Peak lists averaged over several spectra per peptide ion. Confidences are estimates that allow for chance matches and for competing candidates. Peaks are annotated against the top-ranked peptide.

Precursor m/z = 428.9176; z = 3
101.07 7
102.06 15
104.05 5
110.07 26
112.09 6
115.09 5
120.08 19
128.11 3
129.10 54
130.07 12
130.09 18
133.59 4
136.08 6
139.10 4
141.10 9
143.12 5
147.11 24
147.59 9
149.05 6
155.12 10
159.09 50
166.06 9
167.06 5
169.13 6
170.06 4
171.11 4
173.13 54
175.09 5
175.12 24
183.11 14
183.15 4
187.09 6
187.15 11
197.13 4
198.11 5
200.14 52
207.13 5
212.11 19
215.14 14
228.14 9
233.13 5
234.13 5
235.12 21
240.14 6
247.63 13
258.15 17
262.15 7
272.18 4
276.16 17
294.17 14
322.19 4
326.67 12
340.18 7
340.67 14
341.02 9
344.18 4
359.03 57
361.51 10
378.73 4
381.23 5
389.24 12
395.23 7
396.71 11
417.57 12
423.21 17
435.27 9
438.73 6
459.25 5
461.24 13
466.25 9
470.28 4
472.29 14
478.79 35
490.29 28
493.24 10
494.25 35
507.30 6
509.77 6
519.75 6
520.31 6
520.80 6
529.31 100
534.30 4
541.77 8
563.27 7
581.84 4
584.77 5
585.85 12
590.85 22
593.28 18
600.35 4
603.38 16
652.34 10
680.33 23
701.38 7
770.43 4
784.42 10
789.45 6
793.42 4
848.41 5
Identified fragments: 175.12 [y(1) +R]; 472.29 [y(4) +PSI]; 600.35 [y(5) +Q]; 378.73 [y(6)++ +R]; 435.27 [y(7)++ +L]; 478.79 [y(8)++ +S]; 585.85 [y(10)++ +LT]; 228.14 [b(2) +NL]; 470.28 [y(8)-NH3++]; 520.31 [y(9)-H2O++]; 520.80 [y(9)-NH3++]; 200.14 [a(2)]; 101.07 [imm(Q)]; 112.09 [imm(R-NH3)]
Top hit: NLTSLRQPSIR, probability 99%
PTMs: none
Molecular formula: C54H97N19O17
Theoretical neutral mass: 1283.7310 Da
From protein: Galactose/methyl galactoside import ATP-binding protein MglA (mglA, P0AAG8)
Protein positions: 270-280
Taxon: Escherichia coli
Residues the ladder does not order: P8-I10

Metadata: Organism(s): Escherichia coli. Fragmentation mode: HCD.